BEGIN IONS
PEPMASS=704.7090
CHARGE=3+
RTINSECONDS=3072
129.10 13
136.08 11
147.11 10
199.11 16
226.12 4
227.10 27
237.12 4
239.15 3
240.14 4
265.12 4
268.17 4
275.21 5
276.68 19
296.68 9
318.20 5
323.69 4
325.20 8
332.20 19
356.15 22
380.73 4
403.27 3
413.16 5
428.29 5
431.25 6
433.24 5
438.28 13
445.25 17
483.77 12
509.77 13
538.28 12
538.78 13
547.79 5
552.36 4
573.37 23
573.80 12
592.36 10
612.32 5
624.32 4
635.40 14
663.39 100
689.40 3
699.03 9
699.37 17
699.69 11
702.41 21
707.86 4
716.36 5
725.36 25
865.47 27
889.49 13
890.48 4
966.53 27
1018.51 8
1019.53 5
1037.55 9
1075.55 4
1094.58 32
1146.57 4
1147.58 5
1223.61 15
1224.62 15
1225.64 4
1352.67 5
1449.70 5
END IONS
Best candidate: APRLPQPEEGATYEGIQKK
P(correct): 70%
Lower-ranked matches: APRIPQPEEGATYEGIQKK (25%)
I/L variants: identical fragment masses.
Neutral mass: 2111.105 Da
Assigned peaks, assuming the first:
  129.10 y1-H2O
  136.08 immonium Y
  147.11 y1
  199.11 internal PE-CO
  226.12 internal PQ
  227.10 internal PE
  237.12 internal TY-CO
  265.12 internal TY
  268.17 b5^2
  275.21 y2
  323.69 b6-NH3^2
  325.20 b3
  332.20 b6^2
  356.15 internal PEE
  380.73 b7^2
  403.27 y3
  413.16 internal PEEG
  433.24 y7^2
  438.28 b4
  445.25 b8^2
  483.77 y8^2
  509.77 b9^2
  538.28 b10^2
  538.78 y10-H2O^2
  547.79 y10^2
  573.37 y5
  573.80 b11^2
  592.36 internal PRLPQ
  612.32 y11^2
  624.32 b12^2
  635.40 a6
  663.39 b6
  699.03 parent-NH3^3
  699.37 parent-NH3^3 M+1
  702.41 y6
  716.36 y13-H2O^2
  725.36 y13^2
  865.47 y7
  889.49 b8
  966.53 y8
  1037.55 y9
  1075.55 b10
  1094.58 y10
  1223.61 y11
  1224.62 y11 M+1
  1352.67 y12

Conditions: Species sampled: Homo sapiens. Sample conditions: method: Q Exactive, LC-MS/MS. Proteolytic enzyme: trypsin. Fragmentation mode: HCD.